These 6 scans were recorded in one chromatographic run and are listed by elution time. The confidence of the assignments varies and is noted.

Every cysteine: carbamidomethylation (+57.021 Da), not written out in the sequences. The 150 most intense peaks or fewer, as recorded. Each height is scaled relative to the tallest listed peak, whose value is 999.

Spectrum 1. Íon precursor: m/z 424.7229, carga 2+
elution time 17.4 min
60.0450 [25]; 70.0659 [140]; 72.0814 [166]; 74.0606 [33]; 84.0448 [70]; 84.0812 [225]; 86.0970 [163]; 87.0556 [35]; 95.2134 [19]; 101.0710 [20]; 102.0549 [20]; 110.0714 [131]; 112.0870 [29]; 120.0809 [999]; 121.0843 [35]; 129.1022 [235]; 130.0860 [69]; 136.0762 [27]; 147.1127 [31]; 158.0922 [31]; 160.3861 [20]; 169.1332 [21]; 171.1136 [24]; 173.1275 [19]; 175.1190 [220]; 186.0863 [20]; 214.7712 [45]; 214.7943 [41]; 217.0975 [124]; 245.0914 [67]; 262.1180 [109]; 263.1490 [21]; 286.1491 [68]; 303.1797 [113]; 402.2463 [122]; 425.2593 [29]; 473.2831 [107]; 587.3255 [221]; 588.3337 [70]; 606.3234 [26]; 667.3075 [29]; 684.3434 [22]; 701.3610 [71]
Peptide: FNNAVQR
Reliability: 98%
Identified fragments: 175.1190 -> y1, 303.1797 -> y2, 402.2463 -> y3, 473.2831 -> y4, 587.3255 -> y5, 262.1180 -> b2, 158.0922 -> y1-NH3, 286.1491 -> y2-NH3, 684.3434 -> y6-NH3, 245.0914 -> b2-NH3, 171.1136 -> internal AV, 186.0863 -> internal NA, 72.0814 -> immonium V, 84.0448 -> immonium Q-NH3, 87.0556 -> immonium N, 101.0710 -> immonium Q, 112.0870 -> immonium R-NH3, 120.0809 -> immonium F, 121.0843 -> immonium F iso1, 588.3337 -> y5 iso1

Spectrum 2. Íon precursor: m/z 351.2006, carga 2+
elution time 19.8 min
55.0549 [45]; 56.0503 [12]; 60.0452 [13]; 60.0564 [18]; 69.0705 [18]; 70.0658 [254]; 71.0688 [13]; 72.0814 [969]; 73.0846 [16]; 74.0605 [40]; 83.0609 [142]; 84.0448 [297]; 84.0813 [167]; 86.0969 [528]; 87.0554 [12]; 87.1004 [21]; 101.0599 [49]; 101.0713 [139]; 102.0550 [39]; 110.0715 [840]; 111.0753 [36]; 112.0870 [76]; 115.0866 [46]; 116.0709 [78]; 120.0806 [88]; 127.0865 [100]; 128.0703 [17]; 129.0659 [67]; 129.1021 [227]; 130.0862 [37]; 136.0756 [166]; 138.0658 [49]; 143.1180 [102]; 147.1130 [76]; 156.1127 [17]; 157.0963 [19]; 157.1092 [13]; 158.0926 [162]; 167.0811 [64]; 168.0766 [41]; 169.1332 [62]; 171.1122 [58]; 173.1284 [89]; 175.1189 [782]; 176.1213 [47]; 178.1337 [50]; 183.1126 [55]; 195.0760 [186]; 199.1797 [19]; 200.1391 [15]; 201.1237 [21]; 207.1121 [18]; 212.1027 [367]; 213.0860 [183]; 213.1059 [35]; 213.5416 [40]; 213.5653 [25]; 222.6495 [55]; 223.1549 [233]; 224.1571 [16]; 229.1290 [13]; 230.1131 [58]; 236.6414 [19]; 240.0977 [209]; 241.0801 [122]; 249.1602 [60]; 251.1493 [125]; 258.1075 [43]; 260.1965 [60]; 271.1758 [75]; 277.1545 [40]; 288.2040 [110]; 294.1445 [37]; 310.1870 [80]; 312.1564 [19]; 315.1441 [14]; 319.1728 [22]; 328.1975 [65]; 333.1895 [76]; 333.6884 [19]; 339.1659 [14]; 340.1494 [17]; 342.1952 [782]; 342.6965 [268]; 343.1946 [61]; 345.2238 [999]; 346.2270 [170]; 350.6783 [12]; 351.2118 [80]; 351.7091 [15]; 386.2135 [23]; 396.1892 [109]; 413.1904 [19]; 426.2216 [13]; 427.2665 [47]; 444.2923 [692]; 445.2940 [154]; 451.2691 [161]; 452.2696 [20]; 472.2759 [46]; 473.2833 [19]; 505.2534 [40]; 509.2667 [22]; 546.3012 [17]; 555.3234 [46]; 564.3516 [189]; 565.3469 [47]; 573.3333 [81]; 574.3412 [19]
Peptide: no confident match

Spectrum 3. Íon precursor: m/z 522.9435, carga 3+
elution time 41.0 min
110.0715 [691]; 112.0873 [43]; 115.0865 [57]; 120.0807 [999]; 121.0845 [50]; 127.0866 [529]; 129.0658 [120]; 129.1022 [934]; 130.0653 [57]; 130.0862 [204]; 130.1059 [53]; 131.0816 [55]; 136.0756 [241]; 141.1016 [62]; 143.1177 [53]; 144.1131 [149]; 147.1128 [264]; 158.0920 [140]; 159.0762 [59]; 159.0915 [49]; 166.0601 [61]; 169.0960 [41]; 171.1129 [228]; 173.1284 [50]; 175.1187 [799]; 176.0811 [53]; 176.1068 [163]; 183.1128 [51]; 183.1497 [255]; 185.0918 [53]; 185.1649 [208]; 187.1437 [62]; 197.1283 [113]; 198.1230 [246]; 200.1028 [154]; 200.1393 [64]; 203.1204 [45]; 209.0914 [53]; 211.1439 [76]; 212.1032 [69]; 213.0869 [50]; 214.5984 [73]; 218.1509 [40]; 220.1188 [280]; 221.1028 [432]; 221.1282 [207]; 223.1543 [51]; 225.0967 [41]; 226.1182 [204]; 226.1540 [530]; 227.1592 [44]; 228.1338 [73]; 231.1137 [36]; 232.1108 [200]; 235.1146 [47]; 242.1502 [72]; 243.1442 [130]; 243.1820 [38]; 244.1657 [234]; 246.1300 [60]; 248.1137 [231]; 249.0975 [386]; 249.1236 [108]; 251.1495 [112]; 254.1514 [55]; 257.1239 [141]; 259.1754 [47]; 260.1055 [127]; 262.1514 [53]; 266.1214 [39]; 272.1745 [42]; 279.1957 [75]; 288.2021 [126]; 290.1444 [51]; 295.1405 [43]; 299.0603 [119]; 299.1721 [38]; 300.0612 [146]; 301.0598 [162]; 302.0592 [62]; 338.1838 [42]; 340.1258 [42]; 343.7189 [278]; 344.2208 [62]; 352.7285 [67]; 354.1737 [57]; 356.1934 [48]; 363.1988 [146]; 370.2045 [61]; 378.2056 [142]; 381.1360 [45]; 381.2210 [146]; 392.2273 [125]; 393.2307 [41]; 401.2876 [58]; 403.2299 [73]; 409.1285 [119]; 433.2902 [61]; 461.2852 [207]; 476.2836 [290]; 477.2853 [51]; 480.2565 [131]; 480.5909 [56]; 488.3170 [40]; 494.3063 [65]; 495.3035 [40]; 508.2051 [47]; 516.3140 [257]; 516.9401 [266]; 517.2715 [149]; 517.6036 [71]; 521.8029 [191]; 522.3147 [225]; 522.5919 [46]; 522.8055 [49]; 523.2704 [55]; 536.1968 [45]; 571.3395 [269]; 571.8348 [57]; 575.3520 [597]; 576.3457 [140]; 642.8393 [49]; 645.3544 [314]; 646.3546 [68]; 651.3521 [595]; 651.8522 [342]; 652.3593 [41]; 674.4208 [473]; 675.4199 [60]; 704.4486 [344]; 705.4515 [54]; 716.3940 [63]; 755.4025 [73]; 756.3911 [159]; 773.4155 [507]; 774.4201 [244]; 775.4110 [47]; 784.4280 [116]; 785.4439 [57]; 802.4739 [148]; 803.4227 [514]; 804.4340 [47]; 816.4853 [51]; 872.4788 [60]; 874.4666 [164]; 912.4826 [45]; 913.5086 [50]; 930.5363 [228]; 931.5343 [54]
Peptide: QHCVIQDELRLR
Reliability: 80%
Identified fragments: 175.1187 -> y1, 288.2021 -> y2, 279.1957 -> y4++, 343.7189 -> y5++, 571.3395 -> y9++, 651.3521 -> y10++, 480.2565 -> y11+++, 266.1214 -> b2, 158.0920 -> y1-NH3, 784.4280 -> y6-NH3, 392.2273 -> y6-H2O++, 912.4826 -> y7-NH3, 642.8393 -> y10-NH3++, 248.1137 -> b2-H2O, 249.0975 -> b2-NH3, 409.1285 -> b3-NH3, 516.9401 -> precursor-H2O+++, 110.0715 -> immonium H, 112.0873 -> immonium R-NH3, 344.2208 -> y5++ iso1, 480.5909 -> y11+++ iso1, 517.2715 -> precursor-H2O+++ iso1, 517.6036 -> precursor-H2O+++ iso2, 651.8522 -> y10++ iso1, 652.3593 -> y10++ iso2

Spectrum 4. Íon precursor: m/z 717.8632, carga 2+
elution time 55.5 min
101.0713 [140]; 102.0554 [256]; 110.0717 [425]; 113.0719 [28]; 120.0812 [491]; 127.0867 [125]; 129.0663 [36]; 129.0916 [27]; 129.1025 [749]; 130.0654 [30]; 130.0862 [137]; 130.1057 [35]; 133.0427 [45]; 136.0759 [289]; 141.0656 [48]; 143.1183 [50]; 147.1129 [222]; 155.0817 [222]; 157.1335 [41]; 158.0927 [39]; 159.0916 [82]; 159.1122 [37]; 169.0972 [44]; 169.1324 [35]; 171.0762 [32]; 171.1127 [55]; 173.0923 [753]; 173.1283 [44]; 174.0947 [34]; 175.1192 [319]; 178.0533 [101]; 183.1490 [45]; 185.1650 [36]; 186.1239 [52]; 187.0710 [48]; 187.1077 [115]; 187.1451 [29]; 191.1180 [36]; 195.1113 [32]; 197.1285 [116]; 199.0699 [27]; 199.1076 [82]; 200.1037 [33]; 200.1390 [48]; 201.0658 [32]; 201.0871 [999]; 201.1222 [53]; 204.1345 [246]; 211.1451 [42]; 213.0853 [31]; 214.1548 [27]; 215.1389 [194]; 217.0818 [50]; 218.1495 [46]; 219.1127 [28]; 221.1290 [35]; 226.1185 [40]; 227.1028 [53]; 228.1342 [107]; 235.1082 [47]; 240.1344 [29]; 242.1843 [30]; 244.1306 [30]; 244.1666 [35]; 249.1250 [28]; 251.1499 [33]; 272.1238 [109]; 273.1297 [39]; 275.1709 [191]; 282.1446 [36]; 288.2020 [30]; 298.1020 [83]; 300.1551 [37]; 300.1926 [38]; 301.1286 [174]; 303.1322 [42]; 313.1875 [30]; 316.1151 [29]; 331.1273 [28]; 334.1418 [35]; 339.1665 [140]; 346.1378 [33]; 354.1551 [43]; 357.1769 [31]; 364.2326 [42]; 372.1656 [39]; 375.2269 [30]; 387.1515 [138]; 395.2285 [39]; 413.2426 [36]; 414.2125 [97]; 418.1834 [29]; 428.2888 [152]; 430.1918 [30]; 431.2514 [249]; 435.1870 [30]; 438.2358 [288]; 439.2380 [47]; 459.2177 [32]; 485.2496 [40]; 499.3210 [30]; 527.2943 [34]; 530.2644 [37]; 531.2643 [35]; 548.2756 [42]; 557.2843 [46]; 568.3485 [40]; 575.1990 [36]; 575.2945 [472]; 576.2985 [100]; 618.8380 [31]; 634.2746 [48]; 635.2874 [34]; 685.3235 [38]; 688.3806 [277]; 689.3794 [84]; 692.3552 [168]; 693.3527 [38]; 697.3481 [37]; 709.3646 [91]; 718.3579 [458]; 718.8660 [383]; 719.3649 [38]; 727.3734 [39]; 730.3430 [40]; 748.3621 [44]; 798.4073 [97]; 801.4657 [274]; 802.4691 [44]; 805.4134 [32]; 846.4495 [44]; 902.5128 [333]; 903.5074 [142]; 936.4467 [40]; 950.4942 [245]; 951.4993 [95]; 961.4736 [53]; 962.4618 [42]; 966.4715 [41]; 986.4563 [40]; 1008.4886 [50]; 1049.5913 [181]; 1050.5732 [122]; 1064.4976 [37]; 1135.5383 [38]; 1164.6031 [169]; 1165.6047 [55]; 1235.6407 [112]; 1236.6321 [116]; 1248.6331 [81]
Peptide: unknown
Seems to contain ions of: AEADFTLIHYAGK (2+), giving 147.1129 -> y1, 201.0871 -> b2, 204.1345 -> y2, 272.1238 -> b3, 275.1709 -> y3, 387.1515 -> b4, 438.2358 -> y4, 575.2945 -> y5, 688.3806 -> y6, 801.4657 -> y7, 902.5128 -> y8, 1164.6031 -> y10, 1235.6407 -> y11

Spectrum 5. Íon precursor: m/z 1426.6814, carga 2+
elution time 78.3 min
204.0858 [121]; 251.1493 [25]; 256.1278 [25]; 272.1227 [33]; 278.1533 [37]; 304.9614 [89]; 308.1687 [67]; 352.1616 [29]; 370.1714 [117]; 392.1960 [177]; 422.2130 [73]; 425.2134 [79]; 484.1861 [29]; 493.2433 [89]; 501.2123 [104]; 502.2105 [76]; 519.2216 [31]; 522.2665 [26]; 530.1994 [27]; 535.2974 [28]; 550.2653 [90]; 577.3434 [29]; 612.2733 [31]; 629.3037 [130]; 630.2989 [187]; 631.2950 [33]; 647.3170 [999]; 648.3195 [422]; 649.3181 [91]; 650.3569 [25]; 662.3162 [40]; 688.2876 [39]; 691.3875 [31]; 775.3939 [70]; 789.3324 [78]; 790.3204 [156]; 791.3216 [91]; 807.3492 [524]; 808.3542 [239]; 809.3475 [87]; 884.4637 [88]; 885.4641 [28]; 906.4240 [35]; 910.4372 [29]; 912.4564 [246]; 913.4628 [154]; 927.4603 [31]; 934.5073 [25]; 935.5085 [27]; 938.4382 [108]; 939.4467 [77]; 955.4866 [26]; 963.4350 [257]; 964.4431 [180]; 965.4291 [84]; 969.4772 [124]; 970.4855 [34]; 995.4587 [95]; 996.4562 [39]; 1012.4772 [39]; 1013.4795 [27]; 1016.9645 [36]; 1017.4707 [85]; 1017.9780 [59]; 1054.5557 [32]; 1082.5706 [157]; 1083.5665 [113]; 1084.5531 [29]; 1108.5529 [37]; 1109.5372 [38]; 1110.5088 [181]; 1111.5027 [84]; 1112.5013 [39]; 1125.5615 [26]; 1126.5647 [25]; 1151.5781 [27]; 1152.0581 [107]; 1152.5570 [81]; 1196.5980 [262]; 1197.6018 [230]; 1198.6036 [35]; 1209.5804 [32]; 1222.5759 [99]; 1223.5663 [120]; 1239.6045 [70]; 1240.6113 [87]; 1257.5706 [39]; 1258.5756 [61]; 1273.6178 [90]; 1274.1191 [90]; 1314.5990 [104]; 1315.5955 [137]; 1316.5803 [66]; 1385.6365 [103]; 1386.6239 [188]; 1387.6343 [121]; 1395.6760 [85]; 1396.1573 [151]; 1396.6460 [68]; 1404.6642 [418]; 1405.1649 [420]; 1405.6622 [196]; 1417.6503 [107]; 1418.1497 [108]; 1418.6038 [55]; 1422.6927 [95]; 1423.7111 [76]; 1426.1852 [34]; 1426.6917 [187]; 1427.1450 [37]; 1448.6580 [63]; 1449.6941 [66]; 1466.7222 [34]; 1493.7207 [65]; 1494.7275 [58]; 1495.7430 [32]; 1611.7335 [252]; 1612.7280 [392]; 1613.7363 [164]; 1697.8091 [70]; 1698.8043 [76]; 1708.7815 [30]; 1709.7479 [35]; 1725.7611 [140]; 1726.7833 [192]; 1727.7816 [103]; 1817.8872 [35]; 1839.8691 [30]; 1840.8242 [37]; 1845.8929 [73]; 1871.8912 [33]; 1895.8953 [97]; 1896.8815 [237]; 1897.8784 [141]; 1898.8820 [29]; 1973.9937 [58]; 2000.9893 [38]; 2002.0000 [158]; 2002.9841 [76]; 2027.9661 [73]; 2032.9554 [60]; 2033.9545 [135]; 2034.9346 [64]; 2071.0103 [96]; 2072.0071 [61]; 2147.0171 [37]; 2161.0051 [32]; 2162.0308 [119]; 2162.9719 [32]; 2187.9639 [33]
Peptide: unassigned

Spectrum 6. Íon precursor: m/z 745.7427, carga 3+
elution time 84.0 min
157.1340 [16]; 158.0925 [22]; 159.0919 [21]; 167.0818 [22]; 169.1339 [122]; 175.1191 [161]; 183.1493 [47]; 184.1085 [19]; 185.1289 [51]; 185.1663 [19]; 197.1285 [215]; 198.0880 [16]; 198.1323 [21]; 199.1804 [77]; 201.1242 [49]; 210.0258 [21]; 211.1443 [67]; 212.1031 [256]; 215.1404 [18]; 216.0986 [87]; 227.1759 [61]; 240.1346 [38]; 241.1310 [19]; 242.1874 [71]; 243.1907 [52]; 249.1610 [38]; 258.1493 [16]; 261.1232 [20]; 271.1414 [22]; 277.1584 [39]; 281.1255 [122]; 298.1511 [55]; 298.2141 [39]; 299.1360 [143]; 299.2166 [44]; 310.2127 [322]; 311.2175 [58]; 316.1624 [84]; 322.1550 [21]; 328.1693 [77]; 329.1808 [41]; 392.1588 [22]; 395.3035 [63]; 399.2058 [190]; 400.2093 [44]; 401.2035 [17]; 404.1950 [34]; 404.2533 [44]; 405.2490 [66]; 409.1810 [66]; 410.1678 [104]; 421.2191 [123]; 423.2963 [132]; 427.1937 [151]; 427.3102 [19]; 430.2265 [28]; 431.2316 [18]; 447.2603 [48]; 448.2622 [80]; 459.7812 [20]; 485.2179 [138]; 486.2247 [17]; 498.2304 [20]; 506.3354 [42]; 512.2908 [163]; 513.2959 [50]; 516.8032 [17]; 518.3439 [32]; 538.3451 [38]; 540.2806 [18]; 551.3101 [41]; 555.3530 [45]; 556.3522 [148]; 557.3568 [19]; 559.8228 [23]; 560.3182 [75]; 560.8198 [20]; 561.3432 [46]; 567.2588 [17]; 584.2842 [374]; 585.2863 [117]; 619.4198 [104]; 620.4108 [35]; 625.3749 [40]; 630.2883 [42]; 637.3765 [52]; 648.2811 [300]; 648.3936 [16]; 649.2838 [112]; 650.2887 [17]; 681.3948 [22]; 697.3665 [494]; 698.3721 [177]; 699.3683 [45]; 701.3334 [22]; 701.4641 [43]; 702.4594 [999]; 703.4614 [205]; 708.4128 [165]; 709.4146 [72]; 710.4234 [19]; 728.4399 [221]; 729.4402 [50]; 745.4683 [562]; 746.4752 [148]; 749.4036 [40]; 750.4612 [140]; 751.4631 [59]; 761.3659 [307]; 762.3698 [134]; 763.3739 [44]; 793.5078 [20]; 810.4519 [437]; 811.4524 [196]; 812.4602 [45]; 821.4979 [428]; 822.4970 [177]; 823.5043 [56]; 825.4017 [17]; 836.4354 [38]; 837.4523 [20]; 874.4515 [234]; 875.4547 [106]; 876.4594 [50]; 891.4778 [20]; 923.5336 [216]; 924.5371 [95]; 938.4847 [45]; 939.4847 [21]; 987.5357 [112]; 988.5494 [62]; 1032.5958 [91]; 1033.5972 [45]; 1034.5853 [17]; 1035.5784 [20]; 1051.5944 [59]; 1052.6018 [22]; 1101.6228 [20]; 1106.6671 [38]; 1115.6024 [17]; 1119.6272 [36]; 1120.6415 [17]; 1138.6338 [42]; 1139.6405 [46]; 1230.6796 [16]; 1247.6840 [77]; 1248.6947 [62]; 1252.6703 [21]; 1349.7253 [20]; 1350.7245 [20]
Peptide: unknown

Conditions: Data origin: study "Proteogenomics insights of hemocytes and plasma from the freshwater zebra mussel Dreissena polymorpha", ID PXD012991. Biological source: Dreissena polymorpha. The digestion used trypsin. Instrument of acquisition: Q Exactive.